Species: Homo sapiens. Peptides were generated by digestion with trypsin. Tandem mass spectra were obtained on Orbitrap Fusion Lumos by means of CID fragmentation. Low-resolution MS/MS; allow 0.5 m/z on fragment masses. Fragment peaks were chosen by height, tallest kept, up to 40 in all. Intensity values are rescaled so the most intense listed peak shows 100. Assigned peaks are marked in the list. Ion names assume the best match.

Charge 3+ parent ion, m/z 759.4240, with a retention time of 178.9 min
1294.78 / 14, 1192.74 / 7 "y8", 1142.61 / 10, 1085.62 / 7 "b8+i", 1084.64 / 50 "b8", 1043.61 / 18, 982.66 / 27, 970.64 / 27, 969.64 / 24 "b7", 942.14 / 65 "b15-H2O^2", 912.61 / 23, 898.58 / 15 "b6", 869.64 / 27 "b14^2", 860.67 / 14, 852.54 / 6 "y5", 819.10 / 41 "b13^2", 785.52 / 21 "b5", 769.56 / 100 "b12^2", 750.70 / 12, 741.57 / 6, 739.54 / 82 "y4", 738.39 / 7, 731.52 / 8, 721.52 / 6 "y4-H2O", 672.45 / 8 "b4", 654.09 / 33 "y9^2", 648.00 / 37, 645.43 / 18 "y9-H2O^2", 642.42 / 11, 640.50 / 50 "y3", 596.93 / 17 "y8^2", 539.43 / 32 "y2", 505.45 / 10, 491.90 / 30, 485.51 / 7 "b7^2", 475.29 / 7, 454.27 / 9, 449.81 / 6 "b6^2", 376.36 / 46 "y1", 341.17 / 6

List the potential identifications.
(+229.16)-DVNNILADPENIVTYK(+229.16)
Reliability: secure

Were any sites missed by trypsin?
It has none.

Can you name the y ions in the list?
y1, y2, y3, y4, y5, y8 and y9.